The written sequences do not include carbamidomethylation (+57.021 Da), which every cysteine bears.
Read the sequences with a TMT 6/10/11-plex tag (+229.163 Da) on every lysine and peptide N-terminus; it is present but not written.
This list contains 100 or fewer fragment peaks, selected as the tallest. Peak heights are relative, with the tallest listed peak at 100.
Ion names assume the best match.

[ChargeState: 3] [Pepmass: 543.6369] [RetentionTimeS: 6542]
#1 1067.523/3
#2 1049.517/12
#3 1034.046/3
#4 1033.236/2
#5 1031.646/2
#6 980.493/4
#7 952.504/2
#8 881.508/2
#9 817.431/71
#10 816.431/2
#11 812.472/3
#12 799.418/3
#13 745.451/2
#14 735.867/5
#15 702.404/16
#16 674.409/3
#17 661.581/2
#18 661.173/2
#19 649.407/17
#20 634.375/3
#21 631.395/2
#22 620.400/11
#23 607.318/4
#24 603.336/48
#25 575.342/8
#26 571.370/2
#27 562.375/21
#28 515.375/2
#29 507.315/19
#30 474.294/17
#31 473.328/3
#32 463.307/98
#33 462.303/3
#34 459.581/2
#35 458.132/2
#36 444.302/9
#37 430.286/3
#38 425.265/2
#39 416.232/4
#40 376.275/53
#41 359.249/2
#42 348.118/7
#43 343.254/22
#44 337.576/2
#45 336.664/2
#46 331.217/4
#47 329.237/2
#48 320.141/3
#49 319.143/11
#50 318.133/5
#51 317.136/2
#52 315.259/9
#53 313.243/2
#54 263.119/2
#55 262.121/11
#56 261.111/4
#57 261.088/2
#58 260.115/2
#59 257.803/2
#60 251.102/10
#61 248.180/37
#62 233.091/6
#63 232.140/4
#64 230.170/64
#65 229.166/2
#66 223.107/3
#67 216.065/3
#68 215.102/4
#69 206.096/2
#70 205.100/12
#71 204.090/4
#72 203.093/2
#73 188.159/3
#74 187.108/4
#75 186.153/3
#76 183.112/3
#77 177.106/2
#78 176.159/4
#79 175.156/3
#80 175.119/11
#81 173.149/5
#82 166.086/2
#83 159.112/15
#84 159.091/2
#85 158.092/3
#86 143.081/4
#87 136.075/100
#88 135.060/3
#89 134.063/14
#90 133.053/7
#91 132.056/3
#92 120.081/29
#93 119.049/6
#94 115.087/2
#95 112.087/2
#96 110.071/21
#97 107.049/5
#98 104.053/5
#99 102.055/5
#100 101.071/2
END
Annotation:
136.075: Y immonium
463.307: y2
817.431: b5
230.170: tag ion
376.275: y1
603.336: b3
343.254: b1
562.375: y3
649.407: y4
474.294: b2
702.404: b4
159.112: int. SV-CO
1049.517: b7-H2O
251.102: int. YS
315.259: a1
575.342: a3
233.091: int. YS-H2O
104.053: M immonium
102.055: E immonium
215.102: int. VD
187.108: int. SV
980.493: b6
674.409: a4
1067.523: b7
223.107: int. YS-CO
812.472: y5
799.418: b5-H2O
952.504: a6
359.249: y1-NH3
261.088: int. ME
631.395: y4-H2O
Likeliest peptide: IMEVDYSVSK
Probability: 99%
Runners-up: none close
Mods: only the fixed ones
Elemental formula: C67[13C]8H123N13[15N]2O22S
Calculated mass: 1627.8897 Da
Intensity explained: 64%
Backbone bonds with an ion: 9 of 9
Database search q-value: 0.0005
Taxon: Mus musculus
Measured neutral mass: 1627.889 Da
Order taken from the database: none

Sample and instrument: Source species: Mus musculus. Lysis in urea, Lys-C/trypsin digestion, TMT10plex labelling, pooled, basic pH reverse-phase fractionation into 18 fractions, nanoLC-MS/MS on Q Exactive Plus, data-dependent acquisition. Experimental condition: material: primary lung fibroblasts; tmt channels: control, hypoosmotic, hyperosmotic, low temperature, high temperature (duplicates) mixed in one run. Protease: trypsin. The experiment used HCD for fragmentation.